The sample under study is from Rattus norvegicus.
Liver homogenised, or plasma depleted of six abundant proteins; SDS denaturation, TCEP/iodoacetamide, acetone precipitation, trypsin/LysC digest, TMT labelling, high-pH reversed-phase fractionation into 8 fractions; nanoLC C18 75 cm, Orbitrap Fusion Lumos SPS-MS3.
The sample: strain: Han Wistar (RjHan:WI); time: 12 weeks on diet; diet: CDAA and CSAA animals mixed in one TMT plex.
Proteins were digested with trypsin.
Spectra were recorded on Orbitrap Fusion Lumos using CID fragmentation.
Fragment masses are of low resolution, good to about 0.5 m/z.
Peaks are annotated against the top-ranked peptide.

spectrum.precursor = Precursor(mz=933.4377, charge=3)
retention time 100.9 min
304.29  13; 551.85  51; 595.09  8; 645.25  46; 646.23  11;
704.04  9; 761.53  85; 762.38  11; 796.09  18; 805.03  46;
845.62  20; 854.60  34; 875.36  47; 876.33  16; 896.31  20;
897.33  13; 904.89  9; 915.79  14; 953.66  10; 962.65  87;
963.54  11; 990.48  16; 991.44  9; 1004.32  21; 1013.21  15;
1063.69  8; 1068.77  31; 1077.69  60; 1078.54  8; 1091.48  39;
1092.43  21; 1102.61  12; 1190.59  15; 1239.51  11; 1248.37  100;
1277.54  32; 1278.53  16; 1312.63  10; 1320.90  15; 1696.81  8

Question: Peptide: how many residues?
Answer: 21 residues in total.

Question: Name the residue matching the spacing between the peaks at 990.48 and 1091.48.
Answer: The spacing comes out at 101.00. That corresponds to threonine (T), residue mass 101.05.

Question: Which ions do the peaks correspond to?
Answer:
304.29 → y(2)
645.25 → y(5)
875.36 → y(7)
990.48 → y(8)
1091.48 → y(9)
1277.54 → y(11)
1696.81 → y(15)
1102.61 → b(6)
551.85 → b(6)(2+)
704.04 → b(9)(2+)
761.53 → b(10)(2+)
805.03 → b(11)(2+)
854.60 → b(12)(2+)
904.89 → b(13)(2+)
962.65 → b(14)(2+)
1013.21 → b(15)(2+)
1077.69 → b(16)(2+)
1248.37 → b(19)(2+)
1312.63 → b(20)(2+)
796.09 → b(11)-H2O(2+)
845.62 → b(12)-H2O(2+)
953.66 → b(14)-H2O(2+)
1068.77 → b(16)-H2O(2+)
1004.32 → b(15)-H2O(2+) or b(15)-NH3(2+)
1190.59 → y(10) or b(18)(2+)
1239.51 → b(19)-H2O(2+) or b(19)-NH3(2+)
646.23 → y(5) iso1
876.33 → y(7) iso1
991.44 → y(8) iso1
1092.43 → y(9) iso1
1278.53 → y(11) iso1

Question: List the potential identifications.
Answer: (tmt)-K(tmt)AISEDSGC(cam)DSVTDTEPEDER 99%

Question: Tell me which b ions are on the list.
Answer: b6, b9, b10, b11, b12, b13, b14, b15, b16, b19 and b20.